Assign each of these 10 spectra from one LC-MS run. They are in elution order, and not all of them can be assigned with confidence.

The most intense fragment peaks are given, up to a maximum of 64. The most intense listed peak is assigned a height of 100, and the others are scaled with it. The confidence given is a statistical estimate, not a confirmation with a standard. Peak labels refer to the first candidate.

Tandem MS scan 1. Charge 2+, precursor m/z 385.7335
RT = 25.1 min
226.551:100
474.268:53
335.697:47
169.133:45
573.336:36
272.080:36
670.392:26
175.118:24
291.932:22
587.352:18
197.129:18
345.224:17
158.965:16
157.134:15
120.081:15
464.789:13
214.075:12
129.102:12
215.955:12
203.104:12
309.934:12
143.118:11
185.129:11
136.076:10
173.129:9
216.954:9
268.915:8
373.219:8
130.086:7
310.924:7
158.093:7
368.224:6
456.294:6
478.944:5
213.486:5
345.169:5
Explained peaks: 175.118 [y1 +R], 345.224 [y3 +IG], 474.268 [y4 +E], 573.336 [y5 +V], 670.392 [y6 +P], 335.697 [y6²⁺], 197.129 [b2 +VP], 158.093 [y1-NH3], 169.133 [a2]
Top hit: VPVEIGR at M+1, confident

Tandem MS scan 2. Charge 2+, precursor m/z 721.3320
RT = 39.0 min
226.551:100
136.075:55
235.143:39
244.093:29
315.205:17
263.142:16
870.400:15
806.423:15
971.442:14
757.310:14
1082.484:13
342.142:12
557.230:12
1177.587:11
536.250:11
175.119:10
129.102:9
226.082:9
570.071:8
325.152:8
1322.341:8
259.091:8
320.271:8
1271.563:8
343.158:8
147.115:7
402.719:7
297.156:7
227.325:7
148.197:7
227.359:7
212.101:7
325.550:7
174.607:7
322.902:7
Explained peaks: 342.142 [y3 +HAD], 557.230 [y6 +SAG], 757.310 [y8 +AE], 870.400 [y9 +L], 971.442 [y10 +T], 244.093 [b2 +EN], 343.158 [b3 +V], 1082.484 [y11-NH3], 226.082 [b2-H2O], 325.152 [b3-H2O]
Top hit: ENVQTLAESAGHAD, confident

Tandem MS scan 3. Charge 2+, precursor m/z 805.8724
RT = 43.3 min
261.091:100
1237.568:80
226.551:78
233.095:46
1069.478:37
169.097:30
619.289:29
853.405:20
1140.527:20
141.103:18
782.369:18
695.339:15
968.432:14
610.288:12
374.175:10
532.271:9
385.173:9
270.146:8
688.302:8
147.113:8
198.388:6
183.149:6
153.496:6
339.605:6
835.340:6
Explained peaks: 147.113 [y1 +K], 532.271 [y4 +EQQ], 695.339 [y5 +Y], 782.369 [y6 +S], 853.405 [y7 +A], 968.432 [y8 +D], 1069.478 [y9 +T], 1140.527 [y10 +A], 1237.568 [y11 +P], 619.289 [y11²⁺], 261.091 [b2 +ME], 374.175 [b3 +L], 610.288 [y11-H2O²⁺], 233.095 [a2], 141.103 [PA-CO internal], 169.097 [PA internal], 270.146 [PAT internal], 385.173 [PATD internal]
Top hit: MELPATDASYEQQK, leaning

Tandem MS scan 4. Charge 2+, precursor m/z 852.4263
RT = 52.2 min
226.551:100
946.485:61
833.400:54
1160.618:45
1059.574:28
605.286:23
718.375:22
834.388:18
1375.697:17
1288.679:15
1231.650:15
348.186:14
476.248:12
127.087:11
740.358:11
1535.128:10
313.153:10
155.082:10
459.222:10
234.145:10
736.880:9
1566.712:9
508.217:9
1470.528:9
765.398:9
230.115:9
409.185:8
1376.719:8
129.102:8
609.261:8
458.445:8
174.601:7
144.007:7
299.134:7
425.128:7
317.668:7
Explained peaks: 234.145 [y2 +SK], 348.186 [y3 +N], 476.248 [y4 +Q], 605.286 [y5 +E], 718.375 [y6 +I], 833.400 [y7 +D], 946.485 [y8 +I], 1059.574 [y9 +I], 1160.618 [y10 +T], 1231.650 [y11 +A], 1288.679 [y12 +G], 1375.697 [y13 +S], 736.880 [y14²⁺ +P], 765.398 [y15²⁺ +G], 129.102 [y1-H2O], 459.222 [y4-NH3], 740.358 [b9-H2O], 127.087 [GP-CO internal], 155.082 [GP internal], 230.115 [GAT internal], 299.134 [GPSG internal], 313.153 [PSGA internal]
Top hit: SSGPSGATIIDIEQNSK, confident

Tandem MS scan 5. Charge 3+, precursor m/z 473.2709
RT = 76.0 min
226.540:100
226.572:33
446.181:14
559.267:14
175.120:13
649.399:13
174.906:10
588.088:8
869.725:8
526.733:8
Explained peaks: 175.120 [y1 +R], 649.399 [y5], 446.181 [b3 +REC[Carbamidomethyl]], 559.267 [b4 +L]
Top hit: REC[Carbamidomethyl]LPLTIFLR, fairly confident

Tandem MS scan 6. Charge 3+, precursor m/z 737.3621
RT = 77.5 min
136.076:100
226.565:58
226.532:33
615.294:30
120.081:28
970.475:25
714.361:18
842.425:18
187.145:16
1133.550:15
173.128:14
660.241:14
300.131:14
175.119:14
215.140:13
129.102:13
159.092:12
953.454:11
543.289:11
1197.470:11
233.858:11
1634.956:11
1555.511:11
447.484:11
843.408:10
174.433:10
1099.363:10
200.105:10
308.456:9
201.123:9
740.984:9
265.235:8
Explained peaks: 175.119 [y1 +R], 615.294 [y4 +YNY], 714.361 [y5 +V], 842.425 [y6 +Q], 970.475 [y7 +Q], 1133.550 [y8 +Y], 300.131 [b3 +NGQ], 953.454 [y7-NH3], 173.128 [SI-CO internal], 187.145 [IT-CO internal], 200.105 [AQ internal], 201.123 [SI internal], 215.140 [IT internal], 136.076 [Imm-Y]
Top hit: NGQSITIAQYYQQVYNYR at M+1, fairly confident

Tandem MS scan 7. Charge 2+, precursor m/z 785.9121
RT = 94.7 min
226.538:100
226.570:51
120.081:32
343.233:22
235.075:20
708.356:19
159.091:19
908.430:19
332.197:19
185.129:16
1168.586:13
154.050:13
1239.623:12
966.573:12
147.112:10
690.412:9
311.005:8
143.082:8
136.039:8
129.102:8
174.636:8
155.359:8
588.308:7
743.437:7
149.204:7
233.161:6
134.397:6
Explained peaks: -
Top hit: no confident match

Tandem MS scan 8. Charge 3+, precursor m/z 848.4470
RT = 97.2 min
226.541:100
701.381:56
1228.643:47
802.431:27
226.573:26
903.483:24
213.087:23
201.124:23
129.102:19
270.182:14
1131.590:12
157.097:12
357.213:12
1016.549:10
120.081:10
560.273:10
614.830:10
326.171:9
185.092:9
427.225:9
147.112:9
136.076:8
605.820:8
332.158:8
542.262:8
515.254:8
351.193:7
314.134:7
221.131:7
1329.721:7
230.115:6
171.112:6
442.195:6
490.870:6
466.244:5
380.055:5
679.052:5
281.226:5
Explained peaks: 147.112 [y1 +K], 701.381 [y6], 351.193 [y6²⁺], 802.431 [y7 +T], 903.483 [y8 +T], 1016.549 [y9 +L], 1131.590 [y10 +D], 1228.643 [y11 +P], 614.830 [y11²⁺], 157.097 [b2 +GV], 270.182 [b3 +I], 357.213 [b4 +S], 605.820 [y11-H2O²⁺], 129.102 [a2], 171.112 [LG internal], 185.092 [SP internal], 201.124 [IS internal], 213.087 [PD internal], 230.115 [QT internal], 314.134 [TPD internal], 326.171 [PDL internal], 332.158 [SPF internal], 442.195 [QTPD internal], 560.273 [PFSLD internal], 120.081 [Imm-F]
Top hit: GVISPFSLDLGQTPDLTTPTDQLK, fairly confident

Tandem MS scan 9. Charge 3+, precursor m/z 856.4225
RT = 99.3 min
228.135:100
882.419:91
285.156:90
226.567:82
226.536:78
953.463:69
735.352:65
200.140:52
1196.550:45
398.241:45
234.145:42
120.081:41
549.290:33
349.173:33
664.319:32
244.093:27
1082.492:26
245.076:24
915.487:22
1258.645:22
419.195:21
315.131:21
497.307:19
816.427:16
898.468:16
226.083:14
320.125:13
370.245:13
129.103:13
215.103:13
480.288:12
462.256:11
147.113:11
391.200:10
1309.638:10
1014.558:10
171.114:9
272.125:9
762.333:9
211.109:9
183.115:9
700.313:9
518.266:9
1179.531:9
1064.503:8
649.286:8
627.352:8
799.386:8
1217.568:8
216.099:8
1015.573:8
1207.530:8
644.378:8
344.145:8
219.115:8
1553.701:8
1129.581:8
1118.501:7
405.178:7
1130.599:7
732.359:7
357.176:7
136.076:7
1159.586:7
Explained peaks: -
Top hit: no confident match

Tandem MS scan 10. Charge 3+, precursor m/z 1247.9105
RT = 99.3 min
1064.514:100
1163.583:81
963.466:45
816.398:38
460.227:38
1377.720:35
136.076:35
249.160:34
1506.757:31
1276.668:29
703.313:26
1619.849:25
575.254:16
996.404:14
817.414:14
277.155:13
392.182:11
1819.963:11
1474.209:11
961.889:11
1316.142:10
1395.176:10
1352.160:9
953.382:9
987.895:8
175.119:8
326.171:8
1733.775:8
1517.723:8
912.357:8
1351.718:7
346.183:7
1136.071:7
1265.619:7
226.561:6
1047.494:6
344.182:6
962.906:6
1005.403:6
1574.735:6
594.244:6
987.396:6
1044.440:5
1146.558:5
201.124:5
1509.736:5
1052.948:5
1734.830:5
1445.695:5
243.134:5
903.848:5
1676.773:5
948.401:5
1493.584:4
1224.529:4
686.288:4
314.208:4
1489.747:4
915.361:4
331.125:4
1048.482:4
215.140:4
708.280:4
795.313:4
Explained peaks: 175.119 [y1 +R], 346.183 [y3 +GN], 460.227 [y4 +N], 575.254 [y5 +D], 703.313 [y6 +Q], 816.398 [y7 +L], 963.466 [y8 +F], 1064.514 [y9 +T], 1163.583 [y10 +V], 1276.668 [y11 +L], 1377.720 [y12 +T], 1506.757 [y13 +E], 1619.849 [y14 +L], 1395.176 [y25²⁺], 1445.695 [y26²⁺ +T], 1474.209 [y27²⁺ +G], 1517.723 [y28²⁺ +S], 1574.735 [y29²⁺ +N], 277.155 [b2 +YL], 392.182 [b3 +D], 594.244 [b5 +SD], 708.280 [b6 +N], 795.313 [b7 +S], 953.382 [b9 +GT], 686.288 [y6-NH3], 1047.494 [y9-NH3], 1146.558 [y10-NH3], 1489.747 [y13-NH3], 1052.948 [b20-H2O²⁺], 1224.529 [b23-H2O²⁺], 249.160 [a2], 201.124 [VT internal], 215.140 [TL internal], 243.134 [LE internal], 314.208 [TLV internal], 326.171 [LET-H2O internal], 344.182 [LET internal], 136.076 [Imm-Y]
Top hit: YLDSDNSGTHSTCVTNNVDVLETLVTFLQDNGNR, confident

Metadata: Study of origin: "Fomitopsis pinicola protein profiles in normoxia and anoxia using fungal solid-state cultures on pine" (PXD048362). The sample analysed here came from Fomitopsis pinicola. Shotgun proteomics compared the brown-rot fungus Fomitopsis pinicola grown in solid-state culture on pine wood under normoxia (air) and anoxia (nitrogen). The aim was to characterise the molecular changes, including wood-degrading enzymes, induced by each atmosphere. Digestion of the proteins employed trypsin. Tandem mass spectra were obtained on Orbitrap Exploris 480.